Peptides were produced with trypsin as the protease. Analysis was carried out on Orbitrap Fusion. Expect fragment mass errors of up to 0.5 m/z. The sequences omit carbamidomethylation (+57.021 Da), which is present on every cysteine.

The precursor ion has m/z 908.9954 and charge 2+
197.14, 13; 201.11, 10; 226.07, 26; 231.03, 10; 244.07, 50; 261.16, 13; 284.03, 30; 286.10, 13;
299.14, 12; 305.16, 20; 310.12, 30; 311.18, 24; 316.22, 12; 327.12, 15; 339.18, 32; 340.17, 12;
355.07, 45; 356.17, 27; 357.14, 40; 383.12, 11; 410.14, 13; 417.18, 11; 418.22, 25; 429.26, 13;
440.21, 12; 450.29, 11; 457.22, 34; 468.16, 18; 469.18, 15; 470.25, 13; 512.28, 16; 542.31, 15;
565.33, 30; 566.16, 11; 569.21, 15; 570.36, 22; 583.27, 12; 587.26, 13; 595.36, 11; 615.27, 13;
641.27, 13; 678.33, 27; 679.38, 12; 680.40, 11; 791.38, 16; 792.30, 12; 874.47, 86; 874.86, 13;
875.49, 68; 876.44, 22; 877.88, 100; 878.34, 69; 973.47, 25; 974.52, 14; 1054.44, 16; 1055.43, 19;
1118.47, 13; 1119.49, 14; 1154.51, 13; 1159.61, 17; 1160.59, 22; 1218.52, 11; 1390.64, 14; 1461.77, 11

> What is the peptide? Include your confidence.
ENLATEWVPVLFLSAK
Posterior probability: 99%

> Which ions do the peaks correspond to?
mz,ion
305.16,y3
418.22,y4
565.33,y5
678.33,y6
874.47,y8
973.47,y9
1159.61,y10
244.07,b2
357.14,b3
201.11,y2-NH3
226.07,b2-H2O
339.18,b3-H2O
410.14,b4-H2O
512.28,b5-NH3
641.27,b6-NH3
566.16,y5 M+1
679.38,y6 M+1
974.52,y9 M+1

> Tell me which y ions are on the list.
y3, y4, y5, y6, y8, y9 and y10.

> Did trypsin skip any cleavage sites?
There are none.

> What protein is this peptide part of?
Two component transcriptional regulator, LuxR family (Tery_4323, Q10WQ7), residues 77 to 92.